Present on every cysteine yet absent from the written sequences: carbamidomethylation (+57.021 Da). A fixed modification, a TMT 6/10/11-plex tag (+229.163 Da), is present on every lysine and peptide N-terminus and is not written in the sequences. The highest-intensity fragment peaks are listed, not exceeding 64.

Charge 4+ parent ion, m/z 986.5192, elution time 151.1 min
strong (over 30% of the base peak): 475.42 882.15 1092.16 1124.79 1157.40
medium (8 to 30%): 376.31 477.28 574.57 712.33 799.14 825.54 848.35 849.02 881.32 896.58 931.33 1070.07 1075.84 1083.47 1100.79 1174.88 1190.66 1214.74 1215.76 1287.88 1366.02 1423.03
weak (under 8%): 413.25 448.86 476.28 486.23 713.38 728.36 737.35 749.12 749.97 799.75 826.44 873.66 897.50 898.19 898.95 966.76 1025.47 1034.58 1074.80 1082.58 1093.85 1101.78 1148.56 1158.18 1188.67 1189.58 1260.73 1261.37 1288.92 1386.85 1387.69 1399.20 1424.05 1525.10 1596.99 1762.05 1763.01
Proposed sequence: AANPEIAGFNPDAVVVCQVPQLQM[Oxidation]NPAEYVVK (confidence 99%)
PTMs: oxidation on M24 | Calculated mass: 3942.0425 Da | Precursor mass error: +1.3 ppm | Explained intensity: 33% | Bond coverage: 16 of 31 | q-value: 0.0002 | Residues the ladder does not order: A1-N3, P4-I6, P11-V14, C17-Q18, P20-L22, Q23-N25, P26-Y29
Fragment assignments: 376.31 y1 | 475.42 y2 | 476.28 y2 iso1 | 477.28 b8^2 | 486.23 b3 | 574.57 y3 | 712.33 b5 or y10^2 | 799.14 b14^2 | 825.54 b6 | 826.44 b6 iso1 | 896.58 b7 | 897.50 b7 iso1 | 898.19 b16^2 | 931.33 y14^2 | 1034.58 y7 | 1100.79 b9 | 1101.78 b9 iso1 | 1124.79 y17^2 | 1214.74 b10 | 1215.76 b10 iso1 | 1260.73 b22^2 | 1596.99 b14 | 1762.05 y13 | 1763.01 y13 iso1

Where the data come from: Organism: Paratrimastix pyriformis. Conditions of this sample: material: cells; tmt channels: differential centrifugation subcellular fractions (LOPIT). Proteins were digested with trypsin. The spectra come from Orbitrap Fusion, and fragmentation was by CID. Fragment m/z values are accurate only to about 0.5.